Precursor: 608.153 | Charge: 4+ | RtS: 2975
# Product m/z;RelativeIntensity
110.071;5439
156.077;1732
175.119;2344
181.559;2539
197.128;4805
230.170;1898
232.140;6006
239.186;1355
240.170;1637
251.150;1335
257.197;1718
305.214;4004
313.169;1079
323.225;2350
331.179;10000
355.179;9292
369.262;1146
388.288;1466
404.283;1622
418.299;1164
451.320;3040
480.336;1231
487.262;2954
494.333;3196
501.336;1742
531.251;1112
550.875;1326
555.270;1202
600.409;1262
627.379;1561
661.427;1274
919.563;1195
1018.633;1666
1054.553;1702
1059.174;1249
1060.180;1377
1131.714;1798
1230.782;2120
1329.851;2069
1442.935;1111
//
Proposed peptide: (+304.21)-K(+304.21)IHLVVLVK(+304.21)PSGAR (0.99)
Chemical formula: C94[13C]21H200N24[15N]6O25
Monoisotopic mass: 2428.5828 Da
Backbone bonds with an ion: 9 of 13
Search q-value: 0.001
Fragment assignments: 110.07: Imm-H | 175.12: y1 | 305.21: whole tag | 369.26: b1(2+) | 487.26: y5 | 494.33: b3(2+) | 550.88: b4(2+) | 600.41: b5(2+) | 919.56: y6 | 1018.63: y7 | 1131.71: y8 | 1230.78: y9 | 1329.85: y10 | 1442.94: y11

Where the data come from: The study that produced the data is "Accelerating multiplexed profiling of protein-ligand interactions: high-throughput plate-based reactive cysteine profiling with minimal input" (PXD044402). The sample was sourced from Homo sapiens. Protease: trypsin. The peptide ions were fragmented by HCD; the mass spectrometer was Orbitrap Eclipse.